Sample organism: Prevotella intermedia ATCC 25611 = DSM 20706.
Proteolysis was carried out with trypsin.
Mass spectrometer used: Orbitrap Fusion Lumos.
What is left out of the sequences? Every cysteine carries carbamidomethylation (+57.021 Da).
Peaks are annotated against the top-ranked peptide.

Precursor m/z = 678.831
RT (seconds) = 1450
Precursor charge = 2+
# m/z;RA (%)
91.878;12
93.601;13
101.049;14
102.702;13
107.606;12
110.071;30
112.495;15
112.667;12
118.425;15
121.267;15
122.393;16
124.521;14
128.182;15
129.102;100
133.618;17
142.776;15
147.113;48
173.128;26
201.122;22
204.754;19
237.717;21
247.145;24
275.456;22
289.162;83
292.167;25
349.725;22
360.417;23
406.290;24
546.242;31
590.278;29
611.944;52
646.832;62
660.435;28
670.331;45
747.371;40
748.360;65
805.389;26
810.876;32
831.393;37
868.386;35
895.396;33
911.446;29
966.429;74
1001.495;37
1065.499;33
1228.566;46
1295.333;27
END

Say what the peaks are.
289.162: y2
966.429: y9
748.360: y7
646.832: parent-CH4SO++
1228.566: y11
831.393: y8-CH4SO
895.396: y8
1065.499: y10
292.167: b2

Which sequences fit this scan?
KYVAM[+15.9949]GVTSDNR 0.99

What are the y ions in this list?
y2, y7, y8, y9, y10 and y11.

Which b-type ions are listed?
b2.

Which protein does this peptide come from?
Adhesin (CTI18_00115, A0A2G8I8P0), residues 202 to 213; the same sequence is also encoded elsewhere (other genes: 5).

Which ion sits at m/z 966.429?
Ion: y9. m/z: 966.429. Corresponds to the last 9 residues (AMGVTSDNR), charge 1+.